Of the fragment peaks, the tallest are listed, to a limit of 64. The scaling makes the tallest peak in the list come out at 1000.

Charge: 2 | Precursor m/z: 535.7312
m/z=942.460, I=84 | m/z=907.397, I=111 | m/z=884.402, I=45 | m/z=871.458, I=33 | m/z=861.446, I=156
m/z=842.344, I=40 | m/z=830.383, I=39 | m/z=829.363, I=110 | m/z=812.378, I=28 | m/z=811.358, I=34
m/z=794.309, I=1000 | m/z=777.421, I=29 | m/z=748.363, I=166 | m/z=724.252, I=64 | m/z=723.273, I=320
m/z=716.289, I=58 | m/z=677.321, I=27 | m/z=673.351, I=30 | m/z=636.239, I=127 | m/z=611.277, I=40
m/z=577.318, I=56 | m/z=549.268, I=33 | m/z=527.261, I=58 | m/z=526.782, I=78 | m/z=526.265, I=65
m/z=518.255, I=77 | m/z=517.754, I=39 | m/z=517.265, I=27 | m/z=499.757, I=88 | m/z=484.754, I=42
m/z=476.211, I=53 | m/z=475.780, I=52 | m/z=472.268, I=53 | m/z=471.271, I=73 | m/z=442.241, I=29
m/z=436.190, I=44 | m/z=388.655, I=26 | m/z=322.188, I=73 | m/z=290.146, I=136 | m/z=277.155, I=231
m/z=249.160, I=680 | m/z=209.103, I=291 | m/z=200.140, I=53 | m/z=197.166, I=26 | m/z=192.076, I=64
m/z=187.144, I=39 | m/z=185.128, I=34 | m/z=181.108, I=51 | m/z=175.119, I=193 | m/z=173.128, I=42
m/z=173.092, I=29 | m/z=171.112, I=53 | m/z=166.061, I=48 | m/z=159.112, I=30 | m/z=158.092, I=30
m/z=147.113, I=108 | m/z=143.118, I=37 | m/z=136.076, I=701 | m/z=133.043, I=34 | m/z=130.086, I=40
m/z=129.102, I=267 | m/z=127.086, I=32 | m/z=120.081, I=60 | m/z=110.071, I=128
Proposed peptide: YLASC[+57.0215]ADDR
Match probability: 0.99
Calculated mass: 1069.4499 Da
Precursor error: -1.9 ppm
Ions assigned: 175.119 -> y1; 290.146 -> y2; 476.211 -> y4; 636.239 -> y5; 723.273 -> y6; 794.309 -> y7; 907.397 -> y8; 277.155 -> b2; 158.092 -> y1-NH3; 388.655 -> y7-H2O 2+; 249.160 -> a2; 185.128 -> LA internal; 133.043 -> immonium C(cam); 136.076 -> immonium Y
Likely interfering peptide: AHIAQLC[+57.0215]EK, charge 2, m/z 535.28; its peaks: 147.113 -> y1; 209.103 -> b2; 322.188 -> b3; 436.190 -> y3; 549.268 -> y4; 748.363 -> y6; 861.446 -> y7

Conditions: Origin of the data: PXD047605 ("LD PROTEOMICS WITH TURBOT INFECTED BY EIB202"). The sample was obtained from Scophthalmus maximus. Turbot were injected intraperitoneally with PBS, live Edwardsiella piscicida EIB202, or inactivated EIB202 to test how immune stimulation changes the liver lipid droplet proteome. Liver lipid droplets were isolated 48 hours after injection and analysed by label-free quantitative proteomics. The sample: material: liver lipid droplets; time: 48 hours post-injection; treatment: PBS injection (control). The digest was prepared with trypsin. The mass spectrometer used was Q Exactive HF, with HCD as the fragmentation method.